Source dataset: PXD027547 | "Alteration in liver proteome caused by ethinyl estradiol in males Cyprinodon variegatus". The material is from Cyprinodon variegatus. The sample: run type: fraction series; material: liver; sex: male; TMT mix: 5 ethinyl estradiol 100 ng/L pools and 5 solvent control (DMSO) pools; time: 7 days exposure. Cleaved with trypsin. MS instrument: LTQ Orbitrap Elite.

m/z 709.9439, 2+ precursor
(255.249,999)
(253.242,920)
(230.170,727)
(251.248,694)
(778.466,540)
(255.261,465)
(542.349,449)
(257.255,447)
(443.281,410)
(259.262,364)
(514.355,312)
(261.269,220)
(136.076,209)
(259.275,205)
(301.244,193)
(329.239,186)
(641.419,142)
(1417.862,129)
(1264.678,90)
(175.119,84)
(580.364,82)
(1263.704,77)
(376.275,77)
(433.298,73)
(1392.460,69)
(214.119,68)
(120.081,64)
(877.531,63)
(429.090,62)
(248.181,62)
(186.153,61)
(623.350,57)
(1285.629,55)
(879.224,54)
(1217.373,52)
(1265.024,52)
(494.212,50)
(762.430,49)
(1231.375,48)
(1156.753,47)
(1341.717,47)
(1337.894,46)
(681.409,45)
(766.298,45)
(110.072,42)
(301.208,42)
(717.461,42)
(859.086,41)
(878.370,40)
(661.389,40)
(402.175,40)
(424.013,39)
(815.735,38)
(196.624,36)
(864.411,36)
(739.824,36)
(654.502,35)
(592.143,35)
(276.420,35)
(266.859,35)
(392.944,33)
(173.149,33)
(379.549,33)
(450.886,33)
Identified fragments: 376.275 (y_1); 433.298 (y_2); 580.364 (y_3); 681.409 (y_4); 778.466 (y_5); 877.531 (y_6); 329.239 (b_1); 443.281 (b_2); 542.349 (b_3); 641.419 (b_4); 301.244 (a_1); 514.355 (a_3); 120.081 (imm(F)); 230.170 (tag ion)
Candidates, best first:
- [+229.1629]-VNVVPTFGK[+229.1629]	confident
Explained intensity: 34%
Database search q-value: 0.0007
From protein: FAU ubiquitin like and ribosomal protein S30 fusion a (A0A3Q2EA37)
Residues: 117-125